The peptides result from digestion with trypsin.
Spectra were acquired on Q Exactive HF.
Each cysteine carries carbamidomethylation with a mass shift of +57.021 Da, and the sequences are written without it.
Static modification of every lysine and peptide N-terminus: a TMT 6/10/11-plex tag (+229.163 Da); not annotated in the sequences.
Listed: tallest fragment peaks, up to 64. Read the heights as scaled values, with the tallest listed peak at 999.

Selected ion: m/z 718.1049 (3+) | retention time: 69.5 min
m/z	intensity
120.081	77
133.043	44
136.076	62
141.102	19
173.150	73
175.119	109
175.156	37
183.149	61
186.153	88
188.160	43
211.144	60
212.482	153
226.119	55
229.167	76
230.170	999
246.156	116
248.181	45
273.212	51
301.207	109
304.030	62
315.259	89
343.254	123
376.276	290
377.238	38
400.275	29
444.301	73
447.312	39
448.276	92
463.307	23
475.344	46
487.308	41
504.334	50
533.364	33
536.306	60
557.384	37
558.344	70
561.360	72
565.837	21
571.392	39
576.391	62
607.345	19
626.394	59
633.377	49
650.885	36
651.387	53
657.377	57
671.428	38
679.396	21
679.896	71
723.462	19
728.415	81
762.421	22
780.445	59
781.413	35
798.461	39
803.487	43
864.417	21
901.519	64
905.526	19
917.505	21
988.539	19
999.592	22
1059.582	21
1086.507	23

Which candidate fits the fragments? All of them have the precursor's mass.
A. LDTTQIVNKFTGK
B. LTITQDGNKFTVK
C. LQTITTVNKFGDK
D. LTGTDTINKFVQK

B, LTITQDGNKFTVK. Matches among the b and y ions: 5 for A, 11 for B, 5 for C and 5 for D.

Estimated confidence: confident, 99%
Identified fragments: 120.081 is imm(F), 230.170 is cleaved tag, 315.259 is a(1), 343.254 is b(1), 376.276 is y(1), 444.301 is b(2), 475.344 is y(2), 557.384 is b(3), 576.391 is y(3), 626.394 is y(7)^2+, 723.462 is y(4), 780.445 is b(10)-NH3^2+, 798.461 is y(10)^2+, 901.519 is b(6), 905.526 is y(12)^2+